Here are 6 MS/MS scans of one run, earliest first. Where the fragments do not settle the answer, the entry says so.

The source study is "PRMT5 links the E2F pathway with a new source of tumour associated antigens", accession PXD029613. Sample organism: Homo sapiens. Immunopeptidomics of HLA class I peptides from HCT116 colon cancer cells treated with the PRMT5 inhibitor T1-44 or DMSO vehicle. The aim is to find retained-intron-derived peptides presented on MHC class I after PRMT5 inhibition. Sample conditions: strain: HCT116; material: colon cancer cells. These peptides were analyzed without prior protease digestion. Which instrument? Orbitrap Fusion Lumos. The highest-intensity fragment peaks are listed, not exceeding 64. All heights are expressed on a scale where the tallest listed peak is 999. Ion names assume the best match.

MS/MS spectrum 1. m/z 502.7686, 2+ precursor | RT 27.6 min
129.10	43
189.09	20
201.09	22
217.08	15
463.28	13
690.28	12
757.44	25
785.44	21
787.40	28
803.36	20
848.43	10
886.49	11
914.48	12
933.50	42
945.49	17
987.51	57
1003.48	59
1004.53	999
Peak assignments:
ion	m/z
y8+	848.43
parent+	1004.53
Candidate: REMIARSAA [0.60]
Observed mass: 1003.523 Da

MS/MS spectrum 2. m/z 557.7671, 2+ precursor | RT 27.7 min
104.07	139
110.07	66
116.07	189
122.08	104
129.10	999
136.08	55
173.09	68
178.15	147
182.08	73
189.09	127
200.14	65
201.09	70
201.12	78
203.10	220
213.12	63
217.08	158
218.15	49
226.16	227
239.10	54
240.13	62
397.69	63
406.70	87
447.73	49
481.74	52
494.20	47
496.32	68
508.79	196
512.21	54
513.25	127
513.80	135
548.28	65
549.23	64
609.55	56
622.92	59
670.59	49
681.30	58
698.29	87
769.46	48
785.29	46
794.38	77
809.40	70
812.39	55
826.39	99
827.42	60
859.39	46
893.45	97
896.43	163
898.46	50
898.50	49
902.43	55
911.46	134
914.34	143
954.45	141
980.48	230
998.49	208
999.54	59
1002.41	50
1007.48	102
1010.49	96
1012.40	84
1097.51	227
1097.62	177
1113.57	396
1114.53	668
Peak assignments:
ion	m/z
y7+	827.42
y8+	898.46
b2+	217.08
b5+	512.21
b6+	698.29
b7+	826.39
b8+	954.45
b9++	513.25
y7-H2O+	809.40
b5-H2O+	494.20
b9-H2O+	1007.48
a2+	189.09
parent+	1114.53
imm H	110.07
Candidate: SEASHWKQAA [0.90]
Chemical formula: C48H71N15O16
Observed mass: 1113.520 Da

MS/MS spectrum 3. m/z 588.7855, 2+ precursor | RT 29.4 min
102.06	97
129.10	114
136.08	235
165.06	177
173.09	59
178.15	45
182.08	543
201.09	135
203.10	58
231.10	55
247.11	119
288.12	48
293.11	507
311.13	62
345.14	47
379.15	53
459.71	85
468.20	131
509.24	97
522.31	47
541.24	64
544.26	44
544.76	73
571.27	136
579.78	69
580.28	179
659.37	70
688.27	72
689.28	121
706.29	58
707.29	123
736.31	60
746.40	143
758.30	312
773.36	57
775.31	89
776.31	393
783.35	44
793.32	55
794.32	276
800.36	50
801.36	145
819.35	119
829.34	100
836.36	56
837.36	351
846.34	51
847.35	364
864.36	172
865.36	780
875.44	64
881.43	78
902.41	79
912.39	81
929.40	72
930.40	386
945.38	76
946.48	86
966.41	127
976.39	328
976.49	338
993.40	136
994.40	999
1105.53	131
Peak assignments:
ion	m/z
y4+	522.31
y5+	659.37
y6+	746.40
y7+	875.44
y8+	976.49
y9+	1105.53
b2+	201.09
b9++	544.26
y9-NH3++	544.76
a2+	173.09
parent-H2O++	579.78
parent-NH3++	580.28
imm E	102.06
imm Y	136.08
Candidate: AETESHIYRA [0.99]
Chemical formula: C50H77N15O18
Observed mass: 1175.556 Da
Further peaks fit a co-eluting peptide: ETDRGM[Oxidation]SAEY (2+), giving y1+ 182.08, b2+ 231.10, y2+ 311.13, b6+ 706.29, b7+ 793.32, b8+ 864.36, b9+ 993.40

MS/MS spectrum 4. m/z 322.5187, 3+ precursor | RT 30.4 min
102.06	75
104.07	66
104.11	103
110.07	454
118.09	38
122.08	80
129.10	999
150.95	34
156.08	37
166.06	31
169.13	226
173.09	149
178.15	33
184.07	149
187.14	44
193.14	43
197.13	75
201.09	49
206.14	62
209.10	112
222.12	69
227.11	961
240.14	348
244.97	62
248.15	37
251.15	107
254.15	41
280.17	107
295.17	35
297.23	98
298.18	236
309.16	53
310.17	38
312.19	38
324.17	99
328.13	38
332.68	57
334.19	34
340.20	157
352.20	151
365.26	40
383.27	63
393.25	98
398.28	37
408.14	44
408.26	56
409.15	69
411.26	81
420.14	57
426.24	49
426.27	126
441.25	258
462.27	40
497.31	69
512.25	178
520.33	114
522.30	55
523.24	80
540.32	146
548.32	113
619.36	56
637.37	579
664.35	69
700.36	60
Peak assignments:
ion	m/z
y2+	227.11
y3+	340.20
y4+	441.25
y5+	540.32
y6+	637.37
b2+	201.09
b4+	426.24
y2-H2O+	209.10
y5-H2O+	522.30
y6-H2O+	619.36
b5-H2O++	254.15
a2+	173.09
PVT-H2O internal	280.17
PVT internal	298.18
TIH-H2O internal	334.19
TIH internal	352.20
PVTI internal	411.26
KPVT internal	426.27
PVTIH internal	548.32
imm E	102.06
imm H	110.07
Candidate: AEKPVTIHA [0.99]
Chemical formula: C43H72N12O13
Observed mass: 964.534 Da

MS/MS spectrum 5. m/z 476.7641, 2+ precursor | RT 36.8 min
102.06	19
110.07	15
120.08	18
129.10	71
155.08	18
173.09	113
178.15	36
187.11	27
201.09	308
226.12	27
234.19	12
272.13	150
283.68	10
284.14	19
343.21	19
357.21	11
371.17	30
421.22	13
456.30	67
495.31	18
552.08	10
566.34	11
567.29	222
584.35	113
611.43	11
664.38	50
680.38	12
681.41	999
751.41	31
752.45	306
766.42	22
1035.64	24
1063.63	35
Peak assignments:
ion	m/z
y2+	187.11
y3+	343.21
y4+	456.30
y5+	584.35
y6+	681.41
y7+	752.45
b2+	201.09
b3+	272.13
b7+	766.42
y6-NH3+	664.38
a2+	173.09
PQ internal	226.12
PQLR internal	495.31
imm E	102.06
Candidate: AEAPQLRPA [0.99]
Chemical formula: C41H69N13O13
Observed mass: 951.514 Da

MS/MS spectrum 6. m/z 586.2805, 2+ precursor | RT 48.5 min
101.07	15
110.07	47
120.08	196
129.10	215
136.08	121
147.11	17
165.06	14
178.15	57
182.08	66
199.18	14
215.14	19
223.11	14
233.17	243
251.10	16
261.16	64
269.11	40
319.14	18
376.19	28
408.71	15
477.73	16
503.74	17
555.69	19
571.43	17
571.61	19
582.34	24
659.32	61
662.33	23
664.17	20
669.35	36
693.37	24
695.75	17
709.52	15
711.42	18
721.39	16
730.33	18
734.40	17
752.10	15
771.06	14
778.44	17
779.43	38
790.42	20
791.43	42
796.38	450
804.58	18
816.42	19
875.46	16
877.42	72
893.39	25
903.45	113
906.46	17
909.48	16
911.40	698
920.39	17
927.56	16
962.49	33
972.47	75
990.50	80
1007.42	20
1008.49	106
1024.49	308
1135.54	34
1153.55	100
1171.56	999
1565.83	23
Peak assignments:
ion	m/z
y1+	182.08
y2+	269.11
y5+	659.32
y6+	796.38
y7+	911.40
y8+	1024.49
b2+	261.16
b3+	376.19
b5+	669.35
b6+	816.42
b6++	408.71
b7+	903.45
y2-H2O+	251.10
y7-H2O+	893.39
y8-H2O++	503.74
b8-H2O+	972.47
a2+	233.17
a7+	875.46
parent+	1171.56
imm H	110.07
imm F	120.08
imm Y	136.08
Candidate: FLDHRFSSY [0.99]
Chemical formula: C55H74N14O15
Observed mass: 1170.546 Da